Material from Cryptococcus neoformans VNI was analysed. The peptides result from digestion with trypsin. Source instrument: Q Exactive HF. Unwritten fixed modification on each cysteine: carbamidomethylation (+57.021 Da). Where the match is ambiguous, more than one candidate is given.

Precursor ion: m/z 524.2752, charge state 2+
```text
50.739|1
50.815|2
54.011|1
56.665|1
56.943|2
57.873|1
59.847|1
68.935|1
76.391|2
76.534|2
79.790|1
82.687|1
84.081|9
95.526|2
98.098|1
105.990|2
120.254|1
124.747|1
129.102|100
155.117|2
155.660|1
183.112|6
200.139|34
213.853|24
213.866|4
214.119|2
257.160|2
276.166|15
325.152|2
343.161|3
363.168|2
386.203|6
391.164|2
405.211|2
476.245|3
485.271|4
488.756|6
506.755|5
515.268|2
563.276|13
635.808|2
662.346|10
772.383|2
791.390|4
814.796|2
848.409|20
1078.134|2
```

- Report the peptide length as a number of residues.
  10 residues.

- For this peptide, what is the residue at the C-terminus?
  Arginine, written R.

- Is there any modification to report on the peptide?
  No.

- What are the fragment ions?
  84.08 -> immonium K-NH3; 183.11 -> b2-NH3; 200.14 -> b2; 257.16 -> b3; 276.17 -> y2; 386.20 -> b4; 405.21 -> y3; 476.25 -> y4; 485.27 -> b5; 488.76 -> y9(2+); 515.27 -> parent-H2O(2+); 563.28 -> y5; 662.35 -> y6; 772.38 -> b8; 791.39 -> y7; 848.41 -> y8

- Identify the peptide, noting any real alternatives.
  1) AKGEVSAETR [confident, 99%]